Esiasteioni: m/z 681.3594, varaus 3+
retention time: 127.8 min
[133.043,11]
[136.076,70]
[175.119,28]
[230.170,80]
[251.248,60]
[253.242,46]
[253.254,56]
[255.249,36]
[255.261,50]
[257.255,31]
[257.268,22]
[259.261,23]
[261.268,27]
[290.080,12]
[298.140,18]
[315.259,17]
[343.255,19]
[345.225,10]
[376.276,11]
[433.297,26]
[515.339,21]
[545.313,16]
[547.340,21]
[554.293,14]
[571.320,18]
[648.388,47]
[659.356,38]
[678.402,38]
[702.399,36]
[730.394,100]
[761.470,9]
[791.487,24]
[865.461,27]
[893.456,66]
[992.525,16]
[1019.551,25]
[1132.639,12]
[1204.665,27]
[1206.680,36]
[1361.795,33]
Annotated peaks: y1 (376.28), y2 (433.30), y3 (547.34), y4 (648.39), y5 (761.47), b1 (343.26), b3 (545.31), b5 (659.36), b6 (730.39), b7 (893.46), b8 (992.53), a1 (315.26), a6 (702.40), a7 (865.46), immonium C(cam) (133.04), immonium Y (136.08), tag ion (230.17)
Best candidate: [TMT6plex]-LSDGGAYVC[Carbamidomethyl]EITNGK[TMT6plex]
Confidence: confident, 99%
Modified residues: a TMT 6/10/11-plex tag on the N-terminus, carbamidomethylation on C9 and a TMT 6/10/11-plex tag on K15; Theoretical neutral mass: 2041.0556 Da; Precursor error: +0.4 ppm; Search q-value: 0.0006; Taxon: Mytilus galloprovincialis; Observed mass: 2041.056 Da; Order not fixed by the main ion series: S2-D3, C9-E10
Probable second peptide in the scan: [TMT6plex]-ITAYIPEAVR [z=2] - y1 (175.12), y3 (345.23), b3 (515.34), y5 (571.32), b4 (678.40), b5 (791.49), y9 (1019.55)

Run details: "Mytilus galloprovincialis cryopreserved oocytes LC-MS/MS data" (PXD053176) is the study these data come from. Source organism: Mytilus galloprovincialis. Sample details: material: oocytes; multiplexed conditions: seawater control, DMSO 1.5 M, ethylene glycol 1.5 M, each cryoprotectant with flash freezing or monitored slow freezing; fraction: 4. The enzyme used for digestion was trypsin. The experiment used LTQ Orbitrap Elite as its mass spectrometer.